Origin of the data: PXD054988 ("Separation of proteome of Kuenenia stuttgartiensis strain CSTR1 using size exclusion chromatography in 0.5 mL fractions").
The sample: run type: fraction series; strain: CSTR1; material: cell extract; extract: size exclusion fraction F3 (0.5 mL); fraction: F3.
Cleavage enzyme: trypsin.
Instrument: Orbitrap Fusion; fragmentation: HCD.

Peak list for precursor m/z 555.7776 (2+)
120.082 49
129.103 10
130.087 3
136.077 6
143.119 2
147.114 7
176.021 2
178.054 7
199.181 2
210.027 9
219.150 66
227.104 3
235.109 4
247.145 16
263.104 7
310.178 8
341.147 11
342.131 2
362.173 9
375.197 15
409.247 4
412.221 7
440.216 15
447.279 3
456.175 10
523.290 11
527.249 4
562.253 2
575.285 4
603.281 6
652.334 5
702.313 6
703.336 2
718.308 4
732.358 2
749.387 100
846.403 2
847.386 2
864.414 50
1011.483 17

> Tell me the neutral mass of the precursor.
The expression (m/z − 1.00728) × 2 evaluates to 1109.541 Da.

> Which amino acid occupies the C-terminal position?
Lysine (K).

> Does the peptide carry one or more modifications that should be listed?
No, none.

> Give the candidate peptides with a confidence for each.
VFDPENVYK, very strong

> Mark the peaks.
F immonium = 120.082 | y1-H2O = 129.103 | y1-NH3 = 130.087 | Y immonium = 136.077 | y1 = 147.114 | a2 = 219.150 | internal PE = 227.104 | internal FD-CO = 235.109 | b2 = 247.145 | internal FD = 263.104 | y2 = 310.178 | internal PEN = 341.147 | internal DPE = 342.131 | b3 = 362.173 | y6 2+ = 375.197 | y3 = 409.247 | internal PENV = 440.216 | internal DPEN = 456.175 | y4 = 523.290 | internal PENVY = 603.281 | y5 = 652.334 | b6 = 702.313 | y6-NH3 = 732.358 | y6 = 749.387 | y7-H2O = 846.403 | y7-NH3 = 847.386 | y7 = 864.414 | y8 = 1011.483

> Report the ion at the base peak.
Ion y6 is the peak at m/z 749.387: the last 6 residues (PENVYK), charge 1+.

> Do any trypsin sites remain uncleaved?
Count: 0.

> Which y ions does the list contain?
y1, y2, y3, y4, y5, y6, y7 and y8.

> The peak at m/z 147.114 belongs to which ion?
The identity of the m/z 147.114 peak is y1: the last residue (K), charge 1+.